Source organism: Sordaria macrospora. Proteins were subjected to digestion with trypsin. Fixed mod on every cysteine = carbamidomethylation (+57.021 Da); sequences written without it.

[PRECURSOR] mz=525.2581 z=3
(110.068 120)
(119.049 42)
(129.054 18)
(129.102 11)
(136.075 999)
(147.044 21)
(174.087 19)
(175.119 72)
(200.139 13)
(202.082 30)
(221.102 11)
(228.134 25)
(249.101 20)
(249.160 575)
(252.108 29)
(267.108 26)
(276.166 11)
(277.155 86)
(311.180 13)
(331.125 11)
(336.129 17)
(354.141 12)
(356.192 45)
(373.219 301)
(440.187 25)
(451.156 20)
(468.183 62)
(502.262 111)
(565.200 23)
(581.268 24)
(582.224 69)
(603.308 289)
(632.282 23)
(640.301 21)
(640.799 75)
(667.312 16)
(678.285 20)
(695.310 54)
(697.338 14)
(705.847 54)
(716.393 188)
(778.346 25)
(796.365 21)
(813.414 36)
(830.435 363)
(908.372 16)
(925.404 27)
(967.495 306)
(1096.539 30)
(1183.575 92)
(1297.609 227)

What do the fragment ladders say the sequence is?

The precursor, m/z 525.2581 with charge state 3+, has neutral mass 1572.752 Da.

y series from the C-terminal end, starting value H2O + H+ (19.018):
y1 175.119: +156.101 = R
y2 276.166: +101.047 = T
y3 373.219: +97.053 = P
y4 502.262: +129.043 = E
y5 603.308: +101.046 = T
y6 716.393: +113.085 = L/I
y7 830.435: +114.042 = N
y8 967.495: +137.060 = H
y9 1096.539: +129.044 = E
y10 1183.575: +87.036 = S
y11 1297.609: +114.034 = N
What remains between the final y ion and the whole peptide (MH+)? 276.15 = possibly L/I + Y (order not shown)

What the steps support is (276.15 Da)NSEHNLTEPTR; they leave the rest open. Read L as L or I.

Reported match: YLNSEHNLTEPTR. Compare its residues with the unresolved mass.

YL weighs 276.147, for the gap of 276.15.
Peptide mass: 1572.753 Da (calculated).

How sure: almost certain
Identified fragments: 136.075 imm(Y); 174.087 int NS-CO; 175.119 y1; 200.139 int LN-CO; 202.082 int NS; 228.134 int LN; 249.160 a2; 252.108 int HN; 267.108 int EH; 276.166 y2; 277.155 b2; 331.125 int NSE; 336.129 int SEH-H2O; 354.141 int SEH; 356.192 y3-NH3; 373.219 y3; 468.183 int NSEH; 502.262 y4; 603.308 y5; 640.301 y11-H2O²⁺; 640.799 b11-H2O²⁺; 697.338 y12-NH3²⁺; 705.847 y12²⁺; 716.393 y6; 813.414 y7-NH3; 830.435 y7; 967.495 y8; 1096.539 y9; 1183.575 y10; 1297.609 y11